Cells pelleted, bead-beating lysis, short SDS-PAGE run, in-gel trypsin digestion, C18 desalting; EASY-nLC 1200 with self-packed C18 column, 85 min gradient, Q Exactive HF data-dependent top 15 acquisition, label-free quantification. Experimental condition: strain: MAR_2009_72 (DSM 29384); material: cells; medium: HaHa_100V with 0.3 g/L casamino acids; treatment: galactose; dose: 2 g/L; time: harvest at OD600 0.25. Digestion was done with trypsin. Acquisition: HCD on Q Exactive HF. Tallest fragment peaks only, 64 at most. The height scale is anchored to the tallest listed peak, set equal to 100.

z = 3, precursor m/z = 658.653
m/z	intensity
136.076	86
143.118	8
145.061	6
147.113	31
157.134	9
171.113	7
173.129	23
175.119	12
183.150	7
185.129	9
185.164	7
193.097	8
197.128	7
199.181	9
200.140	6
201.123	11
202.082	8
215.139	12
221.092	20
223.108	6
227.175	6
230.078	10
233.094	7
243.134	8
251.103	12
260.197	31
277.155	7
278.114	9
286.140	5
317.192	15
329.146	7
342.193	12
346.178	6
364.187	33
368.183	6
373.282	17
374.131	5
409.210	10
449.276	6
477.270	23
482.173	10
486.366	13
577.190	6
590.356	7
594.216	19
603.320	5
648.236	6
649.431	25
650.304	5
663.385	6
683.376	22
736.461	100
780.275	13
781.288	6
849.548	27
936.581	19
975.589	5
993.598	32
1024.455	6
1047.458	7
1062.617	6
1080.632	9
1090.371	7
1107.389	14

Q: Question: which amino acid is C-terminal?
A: The residue is lysine (K).

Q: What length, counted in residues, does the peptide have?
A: 19 residues in total.

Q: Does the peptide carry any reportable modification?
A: No.

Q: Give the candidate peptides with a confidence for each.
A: YGGSNDADNSGSISYLIIK, 0.99

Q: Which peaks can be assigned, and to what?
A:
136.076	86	imm(Y)
143.118	8	n/a
145.061	6	GS internal
147.113	31	y1
157.134	9	n/a
171.113	7	n/a
173.129	23	SI-CO internal
175.119	12	n/a
183.150	7	n/a
185.129	9	n/a
185.164	7	n/a
193.097	8	a2
197.128	7	n/a
199.181	9	LI-CO internal
200.140	6	n/a
201.123	11	SI internal
202.082	8	SN internal
215.139	12	n/a
221.092	20	b2
223.108	6	SY-CO internal
227.175	6	LI internal
230.078	10	ND internal
233.094	7	SY-H2O internal
243.134	8	n/a
251.103	12	SY internal
260.197	31	y2
277.155	7	YL internal
278.114	9	b3
286.140	5	n/a
317.192	15	n/a
329.146	7	n/a
342.193	12	n/a
346.178	6	ISY-H2O internal
364.187	33	ISY internal
368.183	6	n/a
373.282	17	y3
374.131	5	GSND internal
409.210	10	n/a
449.276	6	n/a
477.270	23	ISYL internal
482.173	10	n/a
486.366	13	y4
577.190	6	b6-NH3
590.356	7	n/a
594.216	19	b6
603.320	5	n/a
648.236	6	n/a
649.431	25	y5
650.304	5	n/a
663.385	6	n/a
683.376	22	n/a
736.461	100	y6
780.275	13	b8
781.288	6	n/a
849.548	27	y7
936.581	19	y8
975.589	5	y9-H2O
993.598	32	y9
1024.455	6	n/a
1047.458	7	n/a
1062.617	6	y10-H2O
1080.632	9	y10
1090.371	7	n/a
1107.389	14	b12-H2O